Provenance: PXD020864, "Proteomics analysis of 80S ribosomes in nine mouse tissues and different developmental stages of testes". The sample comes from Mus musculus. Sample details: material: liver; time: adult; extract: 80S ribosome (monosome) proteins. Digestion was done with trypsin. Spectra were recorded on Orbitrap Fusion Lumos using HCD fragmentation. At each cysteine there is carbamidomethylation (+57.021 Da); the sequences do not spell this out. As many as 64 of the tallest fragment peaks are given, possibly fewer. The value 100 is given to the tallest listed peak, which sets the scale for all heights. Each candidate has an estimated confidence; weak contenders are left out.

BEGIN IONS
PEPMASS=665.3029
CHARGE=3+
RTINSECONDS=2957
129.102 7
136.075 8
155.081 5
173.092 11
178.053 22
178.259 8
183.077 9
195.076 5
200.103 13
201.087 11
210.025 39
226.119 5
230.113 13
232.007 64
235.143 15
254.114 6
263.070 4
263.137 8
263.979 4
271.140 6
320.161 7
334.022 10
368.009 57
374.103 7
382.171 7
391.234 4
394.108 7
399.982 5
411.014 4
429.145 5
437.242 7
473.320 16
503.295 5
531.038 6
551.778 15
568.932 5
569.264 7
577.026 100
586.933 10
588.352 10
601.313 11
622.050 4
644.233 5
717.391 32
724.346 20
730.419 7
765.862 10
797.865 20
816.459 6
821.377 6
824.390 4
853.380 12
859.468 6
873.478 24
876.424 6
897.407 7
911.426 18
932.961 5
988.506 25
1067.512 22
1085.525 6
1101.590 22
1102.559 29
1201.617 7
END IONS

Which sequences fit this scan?
EAAQM[Oxidation]DMVNDGVEDLRGK, 0.98

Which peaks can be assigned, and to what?
129.102 is y1-H2O, 173.092 is a2, 183.077 is b2-H2O, 201.087 is b2, 254.114 is b3-H2O, 271.140 is internal-AAQ, 382.171 is b4-H2O, 394.108 is internal-M[Oxidation]DM, 437.242 is y8^2, 473.320 is y4, 551.778 is y10^2, 588.352 is y5, 601.313 is y11^2, 644.233 is b6-H2O, 717.391 is y6, 724.346 is y13^2, 765.862 is y14-CH4SO^2, 797.865 is y14^2, 816.459 is y7, 853.380 is y15-NH3^2, 873.478 is y8, 897.407 is y16^2, 988.506 is y9, 1085.525 is y10-NH3, 1102.559 is y10, 1201.617 is y11
Probably co-isolated: TQLEENISQLR [z=2] - 230.113 is b2, 503.295 is y4, 730.419 is y6, 859.468 is y7, 1101.590 is y9